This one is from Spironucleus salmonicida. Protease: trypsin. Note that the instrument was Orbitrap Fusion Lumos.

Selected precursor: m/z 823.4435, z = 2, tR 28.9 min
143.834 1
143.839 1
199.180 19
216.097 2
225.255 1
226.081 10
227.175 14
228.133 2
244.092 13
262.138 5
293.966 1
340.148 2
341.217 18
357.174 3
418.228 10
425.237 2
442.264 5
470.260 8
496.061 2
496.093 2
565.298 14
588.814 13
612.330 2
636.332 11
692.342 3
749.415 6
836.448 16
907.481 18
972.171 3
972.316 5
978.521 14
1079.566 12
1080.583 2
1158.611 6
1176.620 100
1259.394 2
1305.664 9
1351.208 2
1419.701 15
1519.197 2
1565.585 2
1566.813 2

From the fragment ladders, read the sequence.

The 2+ precursor at m/z 823.4435 corresponds to a neutral mass of 1644.872 Da.

Series: y; read from: C-terminus; start: water plus a proton (19.018):
y2 262.138: +243.120 = a gap, perhaps D + K, or G + W, or R + S
y(n) 418.228: +156.090 = a gap, perhaps R, or G + V
y(n) 565.298: +147.070 = F
y(n) 636.332: +71.034 = A
y(n) 749.415: +113.083 = L/I
y(n) 836.448: +87.033 = S
y(n) 907.481: +71.033 = A
y(n) 978.521: +71.040 = A
y(n) 1079.566: +101.045 = T
y(n) 1176.620: +97.054 = P
y(n) 1305.664: +129.044 = E
y(n) 1419.701: +114.037 = N
From the last y ion to the intact peptide (MH+): 226.18 = possibly L/I + L/I

With a proton (1.007) as the starting point, the b ladder from the N-terminus reads:
b2 227.175: +226.168 = possibly L/I + L/I
b3 341.217: +114.042 = N
b4 470.260: +129.043 = E

The steps fix [gap 226.168]NEPTAASLAF[gap 156.090][gap 243.120], where a mass stands for residues that they leave open. Any L could be I.

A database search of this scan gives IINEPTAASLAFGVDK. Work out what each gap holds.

II accounts for the 226.168 gap (calc. 226.168).
GV accounts for the 156.090 gap (calc. 156.090).
DK accounts for the 243.120 gap (calc. 243.122).
The peptide's calculated mass is 1644.872 Da.

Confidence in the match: 99%
Ion assignments:
262.138: y2
418.228: y4
565.298: y5
636.332: y6
749.415: y7
836.448: y8
907.481: y9
978.521: y10
1079.566: y11
1176.620: y12
588.814: y12^2
1305.664: y13
1419.701: y14
227.175: b2
341.217: b3
470.260: b4
1158.611: y12-18
199.180: a2
442.264: a4
216.097: internal NE-28
226.081: internal NE-18
228.133: internal IN
244.092: internal NE
357.174: internal INE